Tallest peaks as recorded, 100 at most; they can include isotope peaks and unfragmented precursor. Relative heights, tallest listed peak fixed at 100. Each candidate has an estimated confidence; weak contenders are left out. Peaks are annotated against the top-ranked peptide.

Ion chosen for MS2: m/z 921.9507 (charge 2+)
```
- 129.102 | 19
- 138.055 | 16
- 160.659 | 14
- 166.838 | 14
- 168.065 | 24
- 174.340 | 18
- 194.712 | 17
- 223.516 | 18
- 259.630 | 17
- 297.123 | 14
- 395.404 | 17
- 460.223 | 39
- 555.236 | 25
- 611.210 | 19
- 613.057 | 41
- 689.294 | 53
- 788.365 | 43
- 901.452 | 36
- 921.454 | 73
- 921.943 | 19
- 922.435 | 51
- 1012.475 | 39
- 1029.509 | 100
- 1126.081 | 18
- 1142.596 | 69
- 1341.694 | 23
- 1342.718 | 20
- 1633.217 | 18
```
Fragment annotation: 460.223 [y4], 555.236 [b6-H2O], 689.294 [y6], 788.365 [y7], 901.452 [y8], 1012.475 [y9-NH3], 1029.509 [y9], 1142.596 [y10], 1341.694 [y12]
Putative IDs:
#1 VTDGEAQIQIVNDNGNR (prob. 90%)
Modified residues: none; Elemental formula: C74H123N25O30; Measured neutral mass: 1841.887 Da; Residues the ladder does not order: V1-E5, A6-Q7, N12-D13, N14-R17

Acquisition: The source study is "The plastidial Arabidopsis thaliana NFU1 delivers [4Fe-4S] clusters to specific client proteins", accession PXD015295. Sample organism: Arabidopsis thaliana. Sample conditions: material: seedlings; time: 14 days; extract: anti-GFP co-immunoprecipitate. Digestion was done with trypsin. The experiment used Q Exactive as its mass spectrometer. The peak lists were processed by MaxQuant, which moves fragments of known charge to their 1+ m/z.